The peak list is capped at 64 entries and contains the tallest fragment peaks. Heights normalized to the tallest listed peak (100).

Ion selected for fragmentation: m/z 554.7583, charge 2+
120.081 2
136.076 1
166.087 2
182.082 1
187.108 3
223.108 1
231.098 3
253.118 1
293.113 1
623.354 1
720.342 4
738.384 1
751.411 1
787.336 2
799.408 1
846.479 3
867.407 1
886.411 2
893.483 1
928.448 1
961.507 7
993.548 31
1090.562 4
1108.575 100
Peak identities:
  166.087 y1
  223.108 y2
  787.336 b7
  886.411 b8
  120.081 imm F
Ranking:
* THFTGNEVGF (confidence 0.90)
Mods: none; Monoisotopic mass: 1107.4985 Da; Mass error: +3.2 ppm; Matched intensity: 5%; Precursor neutral mass: 1107.502 Da; Residues the ladder does not order: T1-E7

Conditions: The sample under study is from Homo sapiens. The samples were not digested with a protease. Tandem mass spectra were obtained on Orbitrap Ascend.